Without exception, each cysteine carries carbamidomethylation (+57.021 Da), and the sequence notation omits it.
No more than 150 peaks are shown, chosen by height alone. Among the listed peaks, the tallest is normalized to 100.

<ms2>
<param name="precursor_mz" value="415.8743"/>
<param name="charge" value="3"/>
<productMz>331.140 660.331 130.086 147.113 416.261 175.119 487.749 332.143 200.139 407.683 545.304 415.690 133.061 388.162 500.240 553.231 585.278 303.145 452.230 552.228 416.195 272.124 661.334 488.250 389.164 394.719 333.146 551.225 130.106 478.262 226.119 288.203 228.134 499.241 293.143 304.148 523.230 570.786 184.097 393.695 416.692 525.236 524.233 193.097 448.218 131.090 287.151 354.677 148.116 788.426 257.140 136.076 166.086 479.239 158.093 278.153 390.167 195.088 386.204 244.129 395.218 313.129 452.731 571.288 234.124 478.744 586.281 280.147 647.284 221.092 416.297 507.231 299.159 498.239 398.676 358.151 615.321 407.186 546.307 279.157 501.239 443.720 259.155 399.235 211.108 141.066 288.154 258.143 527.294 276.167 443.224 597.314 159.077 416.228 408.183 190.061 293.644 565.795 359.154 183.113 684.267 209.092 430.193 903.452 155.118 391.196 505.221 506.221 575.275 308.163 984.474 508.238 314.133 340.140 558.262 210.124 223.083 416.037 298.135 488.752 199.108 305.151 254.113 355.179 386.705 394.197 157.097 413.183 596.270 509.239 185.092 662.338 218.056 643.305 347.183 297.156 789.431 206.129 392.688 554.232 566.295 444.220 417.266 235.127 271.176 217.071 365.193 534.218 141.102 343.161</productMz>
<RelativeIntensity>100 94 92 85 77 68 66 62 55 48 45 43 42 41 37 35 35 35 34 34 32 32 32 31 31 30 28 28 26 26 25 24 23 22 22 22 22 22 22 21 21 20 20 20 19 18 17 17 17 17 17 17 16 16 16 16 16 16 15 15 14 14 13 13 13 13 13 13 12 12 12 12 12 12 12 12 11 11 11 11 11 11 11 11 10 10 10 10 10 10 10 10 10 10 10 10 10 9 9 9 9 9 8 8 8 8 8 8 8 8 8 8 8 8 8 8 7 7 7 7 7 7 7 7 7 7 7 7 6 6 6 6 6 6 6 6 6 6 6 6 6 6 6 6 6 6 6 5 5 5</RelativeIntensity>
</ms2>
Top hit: DK[Formyl]ADKDEQIR [high, 90%]
Modified residues: formylation on K2; Molecular formula: C50H84N16O21; Monoisotopic mass: 1244.5997 Da; Stretches of unproven order: E7-Q8
Annotation:
mz,ion
158.093,y1-NH3
175.119,y1
244.129,a2
254.113,b2-H2O
271.176,y2-NH3
272.124,b2
288.203,y2
343.161,b3
359.154,internal DKD
386.204,y6-NH3++
386.705,y6-NH3++ iso1
394.719,y6++
395.218,y6++ iso1
399.235,y3-NH3
430.193,internal ADKD
443.224,y7-H2O++
443.720,y7-NH3++
444.220,y7-NH3++ iso1
452.230,y7++
452.731,y7++ iso1
478.744,y8-H2O++
479.239,y8-NH3++
487.749,y8++
488.250,y8++ iso1
488.752,y8++ iso2
527.294,y4-H2O
545.304,y4
546.307,y4 iso1
565.795,y9++
566.295,y9++ iso1
643.305,y5-NH3
660.331,y5
661.334,y5 iso1
662.338,y5 iso2
788.426,y6
789.431,y6 iso1
903.452,y7

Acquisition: Source organism: Homo sapiens. Conditions of this sample: material: purified recombinant MRN complex with ATM and DNA; strain: Expi293F (expression host); treatment: BS3 crosslinking with 80 bp dsDNA, ATP and ATM; extract: in-gel trypsin digest. Proteolysis: trypsin. Instrument of acquisition: Orbitrap Exploris 480. Multiply charged fragments may be listed at their singly charged m/z, since the data were charge-deconvoluted.